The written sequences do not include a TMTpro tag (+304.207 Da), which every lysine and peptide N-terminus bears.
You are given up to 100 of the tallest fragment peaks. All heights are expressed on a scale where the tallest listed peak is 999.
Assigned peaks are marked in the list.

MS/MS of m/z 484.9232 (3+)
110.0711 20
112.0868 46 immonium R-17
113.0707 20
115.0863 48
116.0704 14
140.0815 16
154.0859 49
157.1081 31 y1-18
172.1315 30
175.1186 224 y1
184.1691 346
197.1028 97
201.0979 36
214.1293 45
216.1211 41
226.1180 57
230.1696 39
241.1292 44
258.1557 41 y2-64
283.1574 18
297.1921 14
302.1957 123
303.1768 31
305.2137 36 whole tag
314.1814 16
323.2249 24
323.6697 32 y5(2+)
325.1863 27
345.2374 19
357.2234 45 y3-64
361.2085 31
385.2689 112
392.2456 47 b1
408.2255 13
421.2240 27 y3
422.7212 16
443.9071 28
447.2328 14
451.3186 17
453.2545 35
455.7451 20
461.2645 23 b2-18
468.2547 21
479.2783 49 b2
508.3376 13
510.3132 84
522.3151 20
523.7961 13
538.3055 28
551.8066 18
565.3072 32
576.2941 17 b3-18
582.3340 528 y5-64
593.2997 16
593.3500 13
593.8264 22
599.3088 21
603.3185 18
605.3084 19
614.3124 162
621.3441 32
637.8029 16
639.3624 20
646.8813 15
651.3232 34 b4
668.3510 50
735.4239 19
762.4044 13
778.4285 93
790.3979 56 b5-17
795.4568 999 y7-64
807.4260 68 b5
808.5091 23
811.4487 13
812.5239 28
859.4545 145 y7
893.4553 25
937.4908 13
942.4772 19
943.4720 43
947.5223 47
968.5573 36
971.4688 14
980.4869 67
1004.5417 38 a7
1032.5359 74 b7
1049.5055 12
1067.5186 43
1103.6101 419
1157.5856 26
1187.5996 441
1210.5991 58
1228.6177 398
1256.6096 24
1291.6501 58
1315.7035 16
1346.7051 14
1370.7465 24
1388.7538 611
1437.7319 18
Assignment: SSDGRPQVM[Oxidation]R, probability 0.90
PTMs: oxidation on M9
Elemental formula: C52[13C]7H102N18[15N]2O20S
Precursor mass error: +0.2 ppm
Backbone bonds with an ion: 7 of 9
Order not fixed by the main ion series: P6-Q7, V8-M9

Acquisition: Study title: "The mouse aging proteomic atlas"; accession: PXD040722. The sample comes from Mus musculus. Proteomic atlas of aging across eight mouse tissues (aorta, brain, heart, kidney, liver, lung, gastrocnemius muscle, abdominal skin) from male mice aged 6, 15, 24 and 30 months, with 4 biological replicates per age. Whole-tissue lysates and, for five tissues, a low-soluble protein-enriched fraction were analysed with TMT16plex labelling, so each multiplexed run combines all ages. Protein cleavage by trypsin. Source instrument: Orbitrap Fusion Lumos.